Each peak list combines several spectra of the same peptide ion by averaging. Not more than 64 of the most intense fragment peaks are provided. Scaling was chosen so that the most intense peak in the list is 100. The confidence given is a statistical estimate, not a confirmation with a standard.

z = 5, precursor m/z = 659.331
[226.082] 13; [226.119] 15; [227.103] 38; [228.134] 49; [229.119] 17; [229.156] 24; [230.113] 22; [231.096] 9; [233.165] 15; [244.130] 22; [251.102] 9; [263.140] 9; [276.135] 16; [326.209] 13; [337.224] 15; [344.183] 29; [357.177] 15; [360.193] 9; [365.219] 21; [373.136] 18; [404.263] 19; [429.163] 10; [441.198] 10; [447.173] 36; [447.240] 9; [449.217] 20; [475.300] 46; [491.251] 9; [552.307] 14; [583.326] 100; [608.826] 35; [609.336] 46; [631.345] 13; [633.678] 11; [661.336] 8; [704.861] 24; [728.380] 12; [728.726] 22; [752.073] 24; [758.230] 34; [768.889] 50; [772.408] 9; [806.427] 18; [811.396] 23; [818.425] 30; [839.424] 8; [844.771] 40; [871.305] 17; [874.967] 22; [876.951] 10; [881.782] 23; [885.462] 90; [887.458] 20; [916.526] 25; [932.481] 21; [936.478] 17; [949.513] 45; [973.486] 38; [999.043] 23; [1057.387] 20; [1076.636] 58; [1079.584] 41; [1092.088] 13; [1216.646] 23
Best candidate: INEEFQDYAWVKPEDLVHYDLNVATRK 99%
Mods: none
Formula: C150H222N38O46
Bonds covered: 16 of 26
From protein: Nucleoside triphosphatase NudI (nudI, P52006)
Residues: 107-133
Residues whose order the peaks leave open: I1-N2, P13-V17, D20-V23, T25-K27
Interpreted peaks: 885.462 (y15^2+); 228.134 (b2); 609.336 (y10^2+ 13C); 475.300 (y4); 949.513 (y16^2+); 1079.584 (y9); 844.771 (y21^3+); 608.826 (y10^2+); 916.526 (y8); 752.073 (y19^3+); 999.043 (y17^2+); 1216.646 (y10); 887.458 (y22^3+); 404.263 (y3); 806.427 (y20^3+); 373.136 (internal NEE); 936.478 (y23^3+); 357.177 (b3); 1092.088 (y18^2+); 876.951 (y15-NH3^2+)

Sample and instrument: The sample was sourced from Escherichia coli. Spectra were acquired by HCD fragmentation.